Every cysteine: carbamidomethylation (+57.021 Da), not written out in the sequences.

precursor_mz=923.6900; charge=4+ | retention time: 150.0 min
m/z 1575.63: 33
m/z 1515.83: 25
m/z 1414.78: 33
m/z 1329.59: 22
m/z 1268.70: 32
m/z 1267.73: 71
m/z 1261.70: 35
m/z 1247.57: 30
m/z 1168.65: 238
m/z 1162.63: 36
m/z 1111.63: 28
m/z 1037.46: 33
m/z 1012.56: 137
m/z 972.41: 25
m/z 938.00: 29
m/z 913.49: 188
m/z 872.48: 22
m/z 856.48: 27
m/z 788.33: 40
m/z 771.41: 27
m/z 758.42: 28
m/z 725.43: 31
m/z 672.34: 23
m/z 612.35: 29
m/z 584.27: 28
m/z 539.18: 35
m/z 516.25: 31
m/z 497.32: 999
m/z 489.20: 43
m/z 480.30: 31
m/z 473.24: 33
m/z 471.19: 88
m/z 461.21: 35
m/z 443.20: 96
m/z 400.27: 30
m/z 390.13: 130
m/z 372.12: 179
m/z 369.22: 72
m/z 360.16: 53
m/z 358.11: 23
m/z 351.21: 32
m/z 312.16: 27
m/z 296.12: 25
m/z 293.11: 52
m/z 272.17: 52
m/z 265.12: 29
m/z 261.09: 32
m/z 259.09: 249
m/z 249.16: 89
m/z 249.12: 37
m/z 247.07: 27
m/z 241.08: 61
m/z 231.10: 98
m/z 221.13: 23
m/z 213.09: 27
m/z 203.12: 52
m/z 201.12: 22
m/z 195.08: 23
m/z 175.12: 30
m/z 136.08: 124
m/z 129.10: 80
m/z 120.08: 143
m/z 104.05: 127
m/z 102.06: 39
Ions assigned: 400.27 -> y(3) +PRK, 497.32 -> y(4) +P, 249.16 -> y(4)++, 612.35 -> y(5) +D, 725.43 -> y(6) +L, 856.48 -> y(7) +M, 913.49 -> y(8) +G, 1012.56 -> y(9) +V, 1111.63 -> y(10) +V, 1168.65 -> y(11) +G, 1267.73 -> y(12) +V, 1414.78 -> y(13) +F, 1515.83 -> y(14) +T, 758.42 -> y(14)++, 872.48 -> y(16)++ +DL, 938.00 -> y(17)++ +M, 259.09 -> b(2) +EE, 390.13 -> b(3) +M, 489.20 -> b(4) +V, 129.10 -> y(1)-H2O, 480.30 -> y(4)-NH3, 241.08 -> b(2)-H2O, 372.12 -> b(3)-H2O, 471.19 -> b(4)-H2O, 584.27 -> b(5)-H2O, 972.41 -> b(9)-H2O, 1247.57 -> b(11)-H2O, 102.06 -> a(1), 231.10 -> a(2), 461.21 -> a(4), 213.09 -> internal DP, 221.13 -> internal TF-CO, 247.07 -> internal MD, 249.12 -> internal TF, 261.09 -> internal EM, 265.12 -> internal EY-CO, 293.11 -> internal EY, 351.21 -> internal PPR, 360.16 -> internal EMV, 473.24 -> internal EMVL, 539.18 -> internal YEMD, 104.05 -> imm M, 120.08 -> imm F, 136.08 -> imm Y
Sequence: EEMVLDDSAKFMEYEMDLTFVGVVGMLDPPRK
ID confidence: 99%
Other contenders: none found
PTMs: none
Elemental formula: C163H255N37O52S4
Share of listed intensity explained: 84%
Cleavages seen: 17 of 31
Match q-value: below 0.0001
Organism: Mus musculus
Measured neutral mass: 3690.731 Da

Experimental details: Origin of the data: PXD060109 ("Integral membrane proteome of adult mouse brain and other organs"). The sample was taken from Mus musculus. Sample conditions: genotype: wild type; material: skeletal muscle; extract: integral membrane fraction (carbonate-extracted); time: adult. The protease here was trypsin.